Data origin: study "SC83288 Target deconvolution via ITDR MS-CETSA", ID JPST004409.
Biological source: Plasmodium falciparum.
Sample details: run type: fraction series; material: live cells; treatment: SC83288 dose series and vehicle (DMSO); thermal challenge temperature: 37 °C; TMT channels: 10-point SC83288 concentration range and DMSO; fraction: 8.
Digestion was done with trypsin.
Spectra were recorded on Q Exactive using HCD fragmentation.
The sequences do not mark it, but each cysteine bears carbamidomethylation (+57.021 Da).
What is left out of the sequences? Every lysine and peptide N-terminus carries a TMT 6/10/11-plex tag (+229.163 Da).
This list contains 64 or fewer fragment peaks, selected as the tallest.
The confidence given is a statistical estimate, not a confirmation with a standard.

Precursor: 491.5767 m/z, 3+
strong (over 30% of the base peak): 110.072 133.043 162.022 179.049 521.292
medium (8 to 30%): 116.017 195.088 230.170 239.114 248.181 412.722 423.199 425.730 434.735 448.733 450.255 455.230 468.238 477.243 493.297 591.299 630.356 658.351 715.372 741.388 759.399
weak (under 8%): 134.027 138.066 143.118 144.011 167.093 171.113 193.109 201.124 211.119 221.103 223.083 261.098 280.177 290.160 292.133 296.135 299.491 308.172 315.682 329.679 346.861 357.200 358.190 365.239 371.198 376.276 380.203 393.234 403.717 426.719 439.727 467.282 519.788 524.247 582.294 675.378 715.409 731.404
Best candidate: YGAHTHGIDIC 0.99
Formula: C61[13C]4H98N17[15N]O19S | Theoretical neutral mass: 1471.7081 Da | Share of listed intensity explained: 69% | Bonds covered: 9 of 10 | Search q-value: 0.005 | Source protein: Phosphoethanolamine N-methyltransferase (PMT, Q8IDQ9) | Protein's organism: Plasmodium falciparum | Precursor neutral mass: 1471.708 Da | Termini: one end was not made by the enzyme | Residues whose order the peaks leave open: I8-D9
Annotated peaks:
110.07,immonium H
133.04,immonium C(cam)
143.12,int GI-28
167.09,int HG-28
171.11,int GI
179.05,y1
195.09,int HG
211.12,int HT-28
221.10,int HT-18
230.17,whole tag
239.11,int HT
292.13,y2
296.14,int THG
308.17,int HGI
329.68,b4(2+)
365.24,a1
371.20,b5-18(2+)
380.20,b5(2+)
393.23,b1
423.20,int HGID
439.73,b6-18(2+)
448.73,b6(2+)
450.26,b2
468.24,b7-18(2+)
477.24,b7(2+)
493.30,a3
521.29,b3
582.29,b9-18(2+)
591.30,b9(2+)
630.36,a4
658.35,b4
731.40,a5
741.39,b5-18
759.40,b5